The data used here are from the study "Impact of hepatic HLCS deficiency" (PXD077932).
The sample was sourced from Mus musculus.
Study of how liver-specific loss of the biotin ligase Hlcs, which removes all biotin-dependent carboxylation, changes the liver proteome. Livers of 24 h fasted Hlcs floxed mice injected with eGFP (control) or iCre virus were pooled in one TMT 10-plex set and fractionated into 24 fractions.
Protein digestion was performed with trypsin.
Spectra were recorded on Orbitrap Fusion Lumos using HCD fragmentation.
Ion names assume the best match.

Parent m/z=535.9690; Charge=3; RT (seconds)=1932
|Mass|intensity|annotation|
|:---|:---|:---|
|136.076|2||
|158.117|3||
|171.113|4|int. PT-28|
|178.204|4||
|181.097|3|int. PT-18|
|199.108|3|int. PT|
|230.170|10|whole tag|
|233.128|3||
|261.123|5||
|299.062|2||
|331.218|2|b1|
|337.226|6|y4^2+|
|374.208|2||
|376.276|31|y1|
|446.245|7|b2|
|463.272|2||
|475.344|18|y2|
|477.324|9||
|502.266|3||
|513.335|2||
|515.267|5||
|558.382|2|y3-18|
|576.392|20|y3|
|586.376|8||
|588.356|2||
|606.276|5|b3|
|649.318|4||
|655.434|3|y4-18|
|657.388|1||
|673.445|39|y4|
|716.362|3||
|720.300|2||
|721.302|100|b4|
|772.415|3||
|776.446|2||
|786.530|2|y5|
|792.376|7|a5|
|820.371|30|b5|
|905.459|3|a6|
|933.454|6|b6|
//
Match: (tmt)-TDC(cam)DVLPTVK(tmt)
Estimated confidence: very high
Competing matches: none
Modified residues: a TMT 6/10/11-plex tag on the N-terminus, carbamidomethylation on C3 and a TMT 6/10/11-plex tag on K10 | Molecular formula: C64[13C]8H122N14[15N]2O22S | Calculated mass: 1604.8849 Da | Bond coverage: 9 of 9 | From protein: Complement factor H (Cfh, P06909) | Location: 992-1001 | Taxon: Mus musculus | Measured neutral mass: 1604.885 Da | Residues the ladder does not order: none